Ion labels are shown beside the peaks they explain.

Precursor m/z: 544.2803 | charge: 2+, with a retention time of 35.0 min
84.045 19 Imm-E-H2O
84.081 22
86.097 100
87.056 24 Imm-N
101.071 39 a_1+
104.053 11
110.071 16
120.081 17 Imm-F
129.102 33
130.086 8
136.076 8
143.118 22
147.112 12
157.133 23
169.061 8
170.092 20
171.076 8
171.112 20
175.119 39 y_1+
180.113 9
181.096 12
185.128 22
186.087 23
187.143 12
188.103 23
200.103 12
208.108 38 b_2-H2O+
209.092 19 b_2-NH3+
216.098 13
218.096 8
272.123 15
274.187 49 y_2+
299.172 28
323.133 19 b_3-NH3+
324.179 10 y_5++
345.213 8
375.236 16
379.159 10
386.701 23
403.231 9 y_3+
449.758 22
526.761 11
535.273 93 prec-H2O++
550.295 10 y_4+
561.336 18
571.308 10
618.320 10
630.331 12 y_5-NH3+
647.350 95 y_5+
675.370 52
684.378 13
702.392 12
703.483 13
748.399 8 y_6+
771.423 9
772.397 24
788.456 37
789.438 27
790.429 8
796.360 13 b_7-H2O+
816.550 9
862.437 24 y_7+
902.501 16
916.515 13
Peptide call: QPNTPFEVR
Match confidence: secure, 99%
Modified residues: none | Monoisotopic mass: 1086.5458 Da | Intensity explained: 39% | Measured neutral mass: 1086.546 Da

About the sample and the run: Taxon: Maribacter sp. MAR_2009_72. Sample details: strain: MAR_2009_72 (DSM 29384); material: cells; medium: HaHa_100V with 0.3 g/L casamino acids; treatment: galactose; dose: 2 g/L; time: harvest at OD600 0.25. Proteins were subjected to digestion with trypsin. Note that the data were acquired on Q Exactive HF with HCD fragmentation.